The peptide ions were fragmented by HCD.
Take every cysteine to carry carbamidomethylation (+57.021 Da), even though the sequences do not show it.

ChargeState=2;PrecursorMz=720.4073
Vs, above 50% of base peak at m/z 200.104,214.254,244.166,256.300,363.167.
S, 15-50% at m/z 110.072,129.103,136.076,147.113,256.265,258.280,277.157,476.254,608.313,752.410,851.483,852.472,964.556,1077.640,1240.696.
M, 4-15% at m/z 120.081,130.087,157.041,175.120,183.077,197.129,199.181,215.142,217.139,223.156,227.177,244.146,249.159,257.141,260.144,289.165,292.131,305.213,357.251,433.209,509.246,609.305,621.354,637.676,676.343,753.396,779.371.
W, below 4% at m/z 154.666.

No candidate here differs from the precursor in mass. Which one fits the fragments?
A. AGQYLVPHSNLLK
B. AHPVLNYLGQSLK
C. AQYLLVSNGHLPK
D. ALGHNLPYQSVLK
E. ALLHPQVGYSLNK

Answer: C
Matching the b and y ions to the spectrum gives 1 for A, 1 for B, 11 for C, 1 for D and 1 for E.

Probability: 0.99
Explained peaks: y1 +K at 147.113 | y2 +P at 244.166 | y3 +L at 357.251 | y7 at 752.410 | y8 +V at 851.483 | y9 +L at 964.556 | y10 +L at 1077.640 | y11 +Y at 1240.696 | b2 +AQ at 200.104 | b3 +Y at 363.167 | b4 +L at 476.254 | y1-H2O at 129.103 | y1-NH3 at 130.087 | b2-NH3 at 183.077 | int LL-CO at 199.181 | int LL at 227.177 | int YL-CO at 249.159 | int YL at 277.157 | int QY at 292.131 | imm(H) at 110.072 | imm(Y) at 136.076